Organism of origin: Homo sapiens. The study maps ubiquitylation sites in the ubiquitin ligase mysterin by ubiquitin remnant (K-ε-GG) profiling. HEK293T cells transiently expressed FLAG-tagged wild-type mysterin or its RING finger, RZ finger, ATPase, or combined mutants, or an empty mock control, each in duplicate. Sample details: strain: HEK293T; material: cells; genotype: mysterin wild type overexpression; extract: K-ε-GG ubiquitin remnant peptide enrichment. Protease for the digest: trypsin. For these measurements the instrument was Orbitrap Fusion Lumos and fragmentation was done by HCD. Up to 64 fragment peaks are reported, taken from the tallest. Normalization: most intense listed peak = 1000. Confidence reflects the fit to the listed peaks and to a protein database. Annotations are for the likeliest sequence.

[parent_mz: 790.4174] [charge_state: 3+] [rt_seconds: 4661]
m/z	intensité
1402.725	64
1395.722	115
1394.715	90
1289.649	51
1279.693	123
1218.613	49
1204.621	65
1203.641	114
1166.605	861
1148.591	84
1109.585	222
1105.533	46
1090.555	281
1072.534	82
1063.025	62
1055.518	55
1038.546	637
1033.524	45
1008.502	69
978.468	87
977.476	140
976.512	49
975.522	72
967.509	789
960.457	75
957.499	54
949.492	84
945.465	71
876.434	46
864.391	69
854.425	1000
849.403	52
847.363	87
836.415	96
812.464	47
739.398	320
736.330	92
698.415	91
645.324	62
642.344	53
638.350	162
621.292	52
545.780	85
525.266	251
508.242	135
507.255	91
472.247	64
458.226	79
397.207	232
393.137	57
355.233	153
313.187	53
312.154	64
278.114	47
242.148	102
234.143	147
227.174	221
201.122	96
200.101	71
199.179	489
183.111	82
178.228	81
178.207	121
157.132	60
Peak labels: y2 234.143, y3 397.207, y4 525.266, y5 638.350, y6 739.398, y7 854.425, y8 967.509, y9 1038.546, y10 1109.585, y11 1166.605, y12 1279.693, y13 1394.715, y15^2 836.415, b2 227.174, b3 355.233, b5 698.415, b6 812.464, b7 975.522, b8 1090.555, b8^2 545.780, b9 1203.641, b12 1402.725, y4-18 507.255, y4-17 508.242, y8-18 949.492, y11-18 1148.591, y18-18^2 1063.025, b8-18 1072.534, a2 199.179, int. GAA 200.101, int. LQ 242.148, int. NY 278.114, int. IGAA 313.187, int. NYD 393.137, int. DTIQ 458.226, y13 13C 1395.722
ID: LLQTK[+114.0429]NYDIGAALDTIQYSK (confidence 99%)
Molecular formula: C105H169N27O35
Monoisotopic mass: 2368.2274 Da
Precursor error: +1.2 ppm
Intensity explained: 80%
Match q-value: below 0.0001
Protein's organism: Homo sapiens